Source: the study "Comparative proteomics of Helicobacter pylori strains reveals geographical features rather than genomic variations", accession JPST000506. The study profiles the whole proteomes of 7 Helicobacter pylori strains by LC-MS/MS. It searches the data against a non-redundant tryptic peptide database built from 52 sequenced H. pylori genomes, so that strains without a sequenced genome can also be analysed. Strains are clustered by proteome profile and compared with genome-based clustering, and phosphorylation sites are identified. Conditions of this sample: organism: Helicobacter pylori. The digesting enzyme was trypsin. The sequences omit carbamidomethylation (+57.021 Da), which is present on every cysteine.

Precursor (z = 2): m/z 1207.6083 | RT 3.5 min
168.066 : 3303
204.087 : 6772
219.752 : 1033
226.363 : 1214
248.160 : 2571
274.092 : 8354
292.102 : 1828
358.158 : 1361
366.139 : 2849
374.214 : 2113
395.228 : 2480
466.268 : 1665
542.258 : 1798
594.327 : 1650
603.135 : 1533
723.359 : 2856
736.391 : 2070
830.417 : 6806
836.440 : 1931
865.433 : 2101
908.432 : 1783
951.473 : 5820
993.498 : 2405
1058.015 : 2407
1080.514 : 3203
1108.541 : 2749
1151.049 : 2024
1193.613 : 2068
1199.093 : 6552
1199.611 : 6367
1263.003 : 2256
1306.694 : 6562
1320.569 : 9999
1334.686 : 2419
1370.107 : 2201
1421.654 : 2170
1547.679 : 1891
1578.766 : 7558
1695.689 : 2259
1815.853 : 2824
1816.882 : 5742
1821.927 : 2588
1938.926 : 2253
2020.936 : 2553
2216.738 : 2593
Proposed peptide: LSVGIEHEQDLLEDLEQAFTK, probability 0.99
PTMs: none | Molecular formula: C106H168N26O38 | Monoisotopic mass: 2413.2013 Da | Error: +0.3 ppm | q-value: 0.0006
Ions assigned:
- 1578.766: b14
- 1306.694: y11
- 1199.093: precursor-NH3^2+
- 951.473: y8
- 1080.514: y9
- 723.359: y6
- 1815.853: y15
- 1108.541: b10
- 248.160: y2
- 395.228: y3
- 1334.686: b12
- 1058.015: y18^2+
- 993.498: b9
- 865.433: b8
- 736.391: b7
- 1193.613: y10
- 1151.049: y20^2+
- 836.440: y7
- 908.432: y15^2+
- 466.268: y4
- 594.327: y5
- 358.158: LED internal